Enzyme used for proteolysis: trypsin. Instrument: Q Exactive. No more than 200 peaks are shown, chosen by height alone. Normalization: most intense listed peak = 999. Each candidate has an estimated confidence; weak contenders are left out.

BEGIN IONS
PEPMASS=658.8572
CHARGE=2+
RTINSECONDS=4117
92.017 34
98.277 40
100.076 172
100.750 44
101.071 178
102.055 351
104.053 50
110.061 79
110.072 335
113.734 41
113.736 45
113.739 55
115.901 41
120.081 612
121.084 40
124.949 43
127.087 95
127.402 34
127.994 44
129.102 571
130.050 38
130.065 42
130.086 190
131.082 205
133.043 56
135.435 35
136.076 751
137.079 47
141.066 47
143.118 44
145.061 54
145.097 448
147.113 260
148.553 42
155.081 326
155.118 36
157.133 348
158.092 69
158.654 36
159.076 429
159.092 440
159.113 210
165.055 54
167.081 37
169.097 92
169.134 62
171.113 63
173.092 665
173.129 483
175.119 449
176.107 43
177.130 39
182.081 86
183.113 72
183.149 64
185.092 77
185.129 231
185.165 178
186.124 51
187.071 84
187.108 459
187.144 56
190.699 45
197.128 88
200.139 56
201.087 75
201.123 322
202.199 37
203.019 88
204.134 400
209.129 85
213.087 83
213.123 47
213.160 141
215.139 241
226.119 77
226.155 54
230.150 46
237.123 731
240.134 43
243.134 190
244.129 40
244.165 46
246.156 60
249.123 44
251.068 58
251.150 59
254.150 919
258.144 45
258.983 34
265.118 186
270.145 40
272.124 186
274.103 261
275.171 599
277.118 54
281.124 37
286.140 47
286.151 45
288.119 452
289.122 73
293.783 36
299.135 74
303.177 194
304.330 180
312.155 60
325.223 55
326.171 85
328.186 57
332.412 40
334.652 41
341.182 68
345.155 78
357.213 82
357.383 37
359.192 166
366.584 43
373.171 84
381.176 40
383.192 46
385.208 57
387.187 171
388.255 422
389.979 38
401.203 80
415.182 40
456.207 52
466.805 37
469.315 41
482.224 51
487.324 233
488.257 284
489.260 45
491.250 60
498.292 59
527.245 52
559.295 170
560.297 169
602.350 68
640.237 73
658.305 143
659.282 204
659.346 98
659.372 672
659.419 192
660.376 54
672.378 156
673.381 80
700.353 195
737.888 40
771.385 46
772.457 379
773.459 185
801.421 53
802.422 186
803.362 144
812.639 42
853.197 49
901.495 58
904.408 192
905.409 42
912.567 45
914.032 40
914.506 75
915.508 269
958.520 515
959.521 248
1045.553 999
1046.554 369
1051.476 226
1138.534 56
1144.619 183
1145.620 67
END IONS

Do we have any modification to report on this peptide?
No modification to report.

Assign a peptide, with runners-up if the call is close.
ATVSGEIGDVIAGK [very strong, 99%]

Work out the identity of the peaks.
102.055 Imm-E | 129.102 y1-H2O | 130.086 y1-NH3 | 145.097 a2 | 147.113 y1 | 155.081 b2-H2O | 173.092 b2 | 186.124 y2-H2O | 187.108 y2-NH3 | 204.134 y2 | 226.119 VSG-H2O internal | 244.129 VSG internal | 244.165 a3 | 254.150 b3-H2O | 258.144 y3-NH3 | 272.124 GDV internal | 274.103 SGE internal | 275.171 y3 | 286.140 IGD internal | 328.186 DVI internal | 341.182 b4-H2O | 359.192 b4 | 373.171 VSGE internal | 385.208 IGDV internal | 387.187 SGEI internal | 388.255 y4 | 415.182 EIGD internal | 487.324 y5 | 527.245 b6-H2O | 602.350 y6 | 772.457 y8 | 773.459 y8 iso1 | 901.495 y9 | 958.520 y10 | 959.521 y10 iso1 | 1045.553 y11 | 1046.554 y11 iso1 | 1144.619 y12 | 1145.620 y12 iso1

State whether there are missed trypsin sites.
Zero.

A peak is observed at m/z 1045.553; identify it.
The ion y11 accounts for m/z 1045.553: the last 11 residues (SGEIGDVIAGK), charge 1+.

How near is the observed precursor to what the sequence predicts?
Computed m/z 658.8564, giving +1.1 ppm error.